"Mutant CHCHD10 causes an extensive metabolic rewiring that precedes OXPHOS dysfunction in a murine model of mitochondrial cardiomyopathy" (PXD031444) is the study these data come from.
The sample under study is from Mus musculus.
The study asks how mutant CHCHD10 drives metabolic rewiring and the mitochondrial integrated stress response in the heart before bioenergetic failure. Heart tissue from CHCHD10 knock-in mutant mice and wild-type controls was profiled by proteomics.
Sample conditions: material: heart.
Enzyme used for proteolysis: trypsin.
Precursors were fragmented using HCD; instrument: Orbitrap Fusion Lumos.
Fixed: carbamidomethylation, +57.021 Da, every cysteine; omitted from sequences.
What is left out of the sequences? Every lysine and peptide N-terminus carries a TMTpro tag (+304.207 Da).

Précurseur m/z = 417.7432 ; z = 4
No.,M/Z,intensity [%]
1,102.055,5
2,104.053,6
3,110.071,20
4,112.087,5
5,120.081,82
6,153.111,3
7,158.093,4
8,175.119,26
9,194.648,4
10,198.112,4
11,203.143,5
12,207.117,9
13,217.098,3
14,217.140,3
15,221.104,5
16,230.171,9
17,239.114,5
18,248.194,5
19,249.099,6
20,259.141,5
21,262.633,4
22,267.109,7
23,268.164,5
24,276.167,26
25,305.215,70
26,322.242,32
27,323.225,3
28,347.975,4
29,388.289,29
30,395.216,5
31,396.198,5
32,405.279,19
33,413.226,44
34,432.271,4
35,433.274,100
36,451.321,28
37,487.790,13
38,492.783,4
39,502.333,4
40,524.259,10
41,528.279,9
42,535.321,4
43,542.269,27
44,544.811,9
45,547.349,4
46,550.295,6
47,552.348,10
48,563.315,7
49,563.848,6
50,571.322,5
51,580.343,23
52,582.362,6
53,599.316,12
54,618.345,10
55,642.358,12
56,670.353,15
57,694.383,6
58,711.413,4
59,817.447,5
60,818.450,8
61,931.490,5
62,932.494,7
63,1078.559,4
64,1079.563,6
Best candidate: QFNKEHTR
Probability: 0.99
Alternatives: -
Mods: only the fixed ones
Molecular formula: C61[13C]14H120N18[15N]4O20
Precursor mass error: +2.2 ppm
Share of listed intensity explained: 69%
Backbone bonds with an ion: 7 of 7
Residues the ladder does not order: none
Annotated peaks:
* 102.06 = E immonium
* 110.07 = H immonium
* 112.09 = R-NH3 immonium
* 120.08 = F immonium
* 158.09 = y1-NH3+
* 175.12 = y1+
* 198.11 = y3-H2O++
* 207.12 = y3++
* 221.10 = int. HT-H2O
* 239.11 = int. HT
* 249.10 = int. EH-H2O
* 259.14 = y2-NH3+
* 262.63 = y4-H2O++
* 267.11 = int. EH
* 276.17 = y2+
* 305.22 = cleaved tag
* 395.22 = y3-H2O+
* 396.20 = y3-NH3+
* 405.28 = a1+
* 413.23 = y3+
* 433.27 = b1+
* 487.79 = y5++
* 524.26 = y4-H2O+
* 542.27 = y4+
* 544.81 = y6++
* 547.35 = int. NK
* 552.35 = a2+
* 563.32 = b2-NH3+
* 563.85 = b4++
* 580.34 = b2+
* 618.35 = y7++
* 694.38 = b3+